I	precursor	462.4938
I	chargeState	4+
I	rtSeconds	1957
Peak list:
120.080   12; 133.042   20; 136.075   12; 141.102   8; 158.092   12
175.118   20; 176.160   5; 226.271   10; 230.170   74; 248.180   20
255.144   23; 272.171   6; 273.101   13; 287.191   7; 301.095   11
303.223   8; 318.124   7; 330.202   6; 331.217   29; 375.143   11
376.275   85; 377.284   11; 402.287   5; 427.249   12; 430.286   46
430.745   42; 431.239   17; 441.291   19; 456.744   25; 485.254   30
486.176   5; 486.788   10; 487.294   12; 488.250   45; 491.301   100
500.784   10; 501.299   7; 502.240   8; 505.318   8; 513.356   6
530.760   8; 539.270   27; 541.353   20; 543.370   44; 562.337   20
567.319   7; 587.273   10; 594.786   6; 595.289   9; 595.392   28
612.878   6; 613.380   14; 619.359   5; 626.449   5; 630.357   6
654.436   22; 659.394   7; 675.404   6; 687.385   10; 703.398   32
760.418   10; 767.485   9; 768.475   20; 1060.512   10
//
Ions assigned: 376.275 y1 +K(tmt); 491.301 y2 +D; 562.337 y3 +A; 659.394 y4 +P; 330.202 y4^2; 331.217 b1 +(tmt)-T; 430.286 b2 +V; 543.370 b3 +L; 703.398 b4 +C(cam); 760.418 b5 +G; 1060.512 b8 +T(-h2o)C(cam)G; 303.223 a1; 402.287 a2; 675.404 a4; 301.095 int C(cam)GT(-h2o); 133.042 C(cam) immonium; 230.170 whole tag
Candidates:
#1 (tmt)-TVLC(cam)GT(-h2o)C(cam)GQPADK(tmt) | medium
Precursor neutral mass: 1845.946 Da

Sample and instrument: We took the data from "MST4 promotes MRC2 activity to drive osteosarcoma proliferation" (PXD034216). Sample: Homo sapiens. The sample: strain: SaOS-2; material: osteosarcoma cells; tmt mix: MST4 overexpression and empty vector control, three replicates each. Proteins were subjected to digestion with trypsin. The instrument was Orbitrap Fusion, and the fragmentation method was HCD.